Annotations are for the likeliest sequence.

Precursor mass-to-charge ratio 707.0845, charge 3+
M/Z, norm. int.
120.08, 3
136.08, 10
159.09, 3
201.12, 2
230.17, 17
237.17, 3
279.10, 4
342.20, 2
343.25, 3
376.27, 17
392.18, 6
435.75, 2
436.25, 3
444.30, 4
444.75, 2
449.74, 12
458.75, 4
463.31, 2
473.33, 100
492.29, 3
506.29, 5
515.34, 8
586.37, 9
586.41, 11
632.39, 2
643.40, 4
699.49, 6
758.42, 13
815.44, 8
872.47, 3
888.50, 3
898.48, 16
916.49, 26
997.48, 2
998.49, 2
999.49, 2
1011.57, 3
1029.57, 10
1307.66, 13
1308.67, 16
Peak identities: 473.33 is y2, 916.49 is b8, 230.17 is whole tag, 376.27 is y1, 898.48 is b8-H2O, 1308.67 is b11 isotope, 758.42 is b6, 1307.66 is b11, 586.41 is y3, 1029.57 is b9, 136.08 is immonium Y, 586.37 is b4, 815.44 is b7, 515.34 is b3, 699.49 is y4, 392.18 is int. LYD, 643.40 is b5, 444.30 is b2, 279.10 is int. YD, 343.25 is b1, 1011.57 is b9-H2O, 237.17 is y2(2+), 888.50 is a8, 342.20 is int. DIL
Proposed peptide: (tmt)-LTAAGDGTLYDILIPK(tmt), high, 99%
Mods: a TMT 6/10/11-plex tag on the N-terminus and a TMT 6/10/11-plex tag on K16
Elemental formula: C92[13C]8H165N19[15N]2O28
Calculated monoisotopic mass: 2118.2342 Da
Explained intensity: 85%
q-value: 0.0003
From protein: Rab3 GTPase-activating protein catalytic subunit (Rab3GAP1, Q9VQ26)
Protein positions: 843-858
Precursor neutral mass: 2118.232 Da

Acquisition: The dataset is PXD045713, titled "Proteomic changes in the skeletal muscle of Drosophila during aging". Species of origin: Drosophila melanogaster. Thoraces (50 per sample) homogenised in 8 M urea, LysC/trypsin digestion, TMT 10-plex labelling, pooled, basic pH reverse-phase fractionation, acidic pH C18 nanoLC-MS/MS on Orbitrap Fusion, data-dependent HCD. Recorded for this sample: run type: fraction series; strain: w1118; material: thorax (skeletal muscle), male; mixed conditions: age 1 week and 8 weeks; fraction: 4. Digestion protease: trypsin. Instrument used: Orbitrap Fusion. Fragmentation used: HCD.